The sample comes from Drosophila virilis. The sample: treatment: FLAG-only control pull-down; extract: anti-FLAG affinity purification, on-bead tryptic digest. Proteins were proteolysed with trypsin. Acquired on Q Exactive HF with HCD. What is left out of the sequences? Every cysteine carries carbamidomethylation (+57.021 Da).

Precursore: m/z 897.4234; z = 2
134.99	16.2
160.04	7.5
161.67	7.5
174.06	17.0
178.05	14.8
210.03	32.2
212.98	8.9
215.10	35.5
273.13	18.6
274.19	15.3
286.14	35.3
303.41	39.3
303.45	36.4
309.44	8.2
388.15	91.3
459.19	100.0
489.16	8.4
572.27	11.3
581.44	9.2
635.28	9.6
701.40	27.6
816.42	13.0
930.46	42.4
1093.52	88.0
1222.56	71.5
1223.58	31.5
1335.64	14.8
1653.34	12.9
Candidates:
  (+42.01)-MVDALEYNDINAEVR | 99%
PTMs: acetylation on the N-terminus
Formula: C76H120N20O28S
Calculated monoisotopic mass: 1792.8302 Da
Mass error: +1.2 ppm
Share of listed intensity explained: 71%
Source protein: FACT complex subunit SSRP1 (Dvir\GJ21774, B4LM83)
Residues whose order the peaks leave open: I10-E13, V14-R15
Peak annotations:
y2 274.19
y6 701.40
y7 816.42
y8 930.46
y9 1093.52
y10 1222.56
y11 1335.64
b1 174.06
b2 273.13
b3 388.15
b4 459.19
b5 572.27
internal-VD 215.10
internal-VDA 286.14